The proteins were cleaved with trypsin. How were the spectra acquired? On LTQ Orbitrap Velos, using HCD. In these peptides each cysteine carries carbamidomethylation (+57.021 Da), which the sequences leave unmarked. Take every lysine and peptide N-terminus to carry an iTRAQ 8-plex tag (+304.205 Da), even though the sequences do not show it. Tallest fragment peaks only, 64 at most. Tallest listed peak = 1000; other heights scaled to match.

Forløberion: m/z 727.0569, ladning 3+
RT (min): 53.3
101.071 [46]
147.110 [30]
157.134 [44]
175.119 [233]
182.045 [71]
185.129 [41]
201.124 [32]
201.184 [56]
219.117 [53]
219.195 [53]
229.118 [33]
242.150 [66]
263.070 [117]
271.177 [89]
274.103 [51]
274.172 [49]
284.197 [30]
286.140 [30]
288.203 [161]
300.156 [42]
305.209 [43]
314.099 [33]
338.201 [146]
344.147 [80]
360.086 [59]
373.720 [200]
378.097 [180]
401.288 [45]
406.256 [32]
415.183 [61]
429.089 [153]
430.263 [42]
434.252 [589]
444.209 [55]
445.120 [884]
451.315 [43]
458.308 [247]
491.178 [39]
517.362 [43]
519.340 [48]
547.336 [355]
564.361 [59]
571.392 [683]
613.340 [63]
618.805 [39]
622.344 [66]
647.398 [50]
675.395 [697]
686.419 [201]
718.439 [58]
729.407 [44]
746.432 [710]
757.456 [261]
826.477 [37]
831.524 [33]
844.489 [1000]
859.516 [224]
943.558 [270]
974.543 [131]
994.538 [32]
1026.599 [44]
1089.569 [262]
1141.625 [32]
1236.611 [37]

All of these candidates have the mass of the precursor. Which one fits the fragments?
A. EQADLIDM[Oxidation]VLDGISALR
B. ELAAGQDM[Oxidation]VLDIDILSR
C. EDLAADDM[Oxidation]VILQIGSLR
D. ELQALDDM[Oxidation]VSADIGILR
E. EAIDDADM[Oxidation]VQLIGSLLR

D, namely ELQALDDM[Oxidation]VSADIGILR. Compare the matched b and y ions: 8 for A, 4 for B, 3 for C, 17 for D and 4 for E.

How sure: almost certain
Fragment annotation: 175.119 y1; 288.203 y2; 401.288 y3; 458.308 y4; 571.392 y5; 686.419 y6; 757.456 y7; 844.489 y8; 943.558 y9; 434.252 b1; 547.336 b2; 675.395 b3; 746.432 b4; 859.516 b5; 974.543 b6; 1089.569 b7; 1236.611 b8; 271.177 y2-NH3; 826.477 y8-H2O; 1026.599 y10-CH4SO; 1141.625 y11-CH4SO; 729.407 b4-NH3; 406.256 a1; 519.340 a2; 647.398 a3; 718.439 a4; 831.524 a5; 157.134 internal-AL-CO; 185.129 internal-AL; 201.124 internal-LD-CO; 229.118 internal-LD; 242.150 internal-LQ; 263.070 internal-DM[Oxidation]; 274.103 internal-SAD; 284.197 internal-IGI; 286.140 internal-DIG; 300.156 internal-ALD; 344.147 internal-LDD; 378.097 internal-DDM[Oxidation]; 415.183 internal-ALDD; 491.178 internal-LDDM[Oxidation]; 101.071 Q immonium; 305.209 whole tag